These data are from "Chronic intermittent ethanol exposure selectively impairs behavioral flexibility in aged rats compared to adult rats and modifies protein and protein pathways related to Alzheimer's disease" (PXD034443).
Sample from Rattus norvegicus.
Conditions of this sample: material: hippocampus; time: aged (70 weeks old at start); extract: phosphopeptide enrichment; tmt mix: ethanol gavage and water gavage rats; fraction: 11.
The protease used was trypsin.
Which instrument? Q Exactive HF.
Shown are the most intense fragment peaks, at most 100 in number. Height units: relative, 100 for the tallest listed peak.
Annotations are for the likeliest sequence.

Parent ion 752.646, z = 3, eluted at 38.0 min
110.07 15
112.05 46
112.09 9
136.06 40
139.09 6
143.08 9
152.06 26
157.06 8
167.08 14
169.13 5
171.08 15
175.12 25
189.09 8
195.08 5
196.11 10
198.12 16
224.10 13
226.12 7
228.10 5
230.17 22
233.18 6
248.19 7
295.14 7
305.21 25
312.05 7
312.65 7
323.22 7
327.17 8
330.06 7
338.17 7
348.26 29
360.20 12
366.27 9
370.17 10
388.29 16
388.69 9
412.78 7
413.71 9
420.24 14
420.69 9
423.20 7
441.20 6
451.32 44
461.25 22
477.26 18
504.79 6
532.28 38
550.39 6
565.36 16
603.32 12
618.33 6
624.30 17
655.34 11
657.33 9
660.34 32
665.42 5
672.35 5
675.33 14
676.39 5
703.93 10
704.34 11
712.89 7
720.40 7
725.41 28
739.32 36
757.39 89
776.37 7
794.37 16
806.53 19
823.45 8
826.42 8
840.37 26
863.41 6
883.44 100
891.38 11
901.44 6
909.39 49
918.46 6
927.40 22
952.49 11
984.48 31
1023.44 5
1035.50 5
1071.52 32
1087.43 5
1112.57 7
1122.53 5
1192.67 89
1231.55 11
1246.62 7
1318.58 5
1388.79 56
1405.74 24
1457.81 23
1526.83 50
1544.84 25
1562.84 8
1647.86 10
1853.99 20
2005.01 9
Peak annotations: [(175.12, "y1"), (360.20, "y3"), (461.25, "y4"), (532.28, "y5"), (603.32, "y6"), (660.34, "y7"), (757.39, "y8"), (420.24, "b1"), (477.26, "b2"), (624.30, "b3"), (739.32, "b4"), (840.37, "b5"), (927.40, "b6"), (1087.43, "b7"), (826.42, "y9-H3PO4"), (413.71, "y9-H3PO4(2+)"), (883.44, "y10-H3PO4"), (984.48, "y11-H3PO4"), (1071.52, "y12-H3PO4"), (1231.55, "y13-H3PO4"), (1318.58, "y14-H3PO4"), (675.33, "b4-CH4SO"), (776.37, "b5-CH4SO"), (863.41, "b6-CH4SO"), (909.39, "b6-H2O"), (1023.44, "b7-CH4SO"), (226.12, "internal PGA"), (112.09, "imm. R-NH3"), (305.21, "intact tag")]
Rank 1: (+304.21)-DGM(+15.99)DTSC(+57.02)STGS(+79.97)PGAATANR
P(correct): 98%
Chemical formula: C77[13C]7H140N25[15N]2O39PS2 | Cleavages seen: 14 of 18 | Source protein: Sphingosine 1-phosphate receptor 5 (S1pr5, Q9JKM5) | Residues: 374-392 | Residues the ladder does not order: S8-S11, A17-N18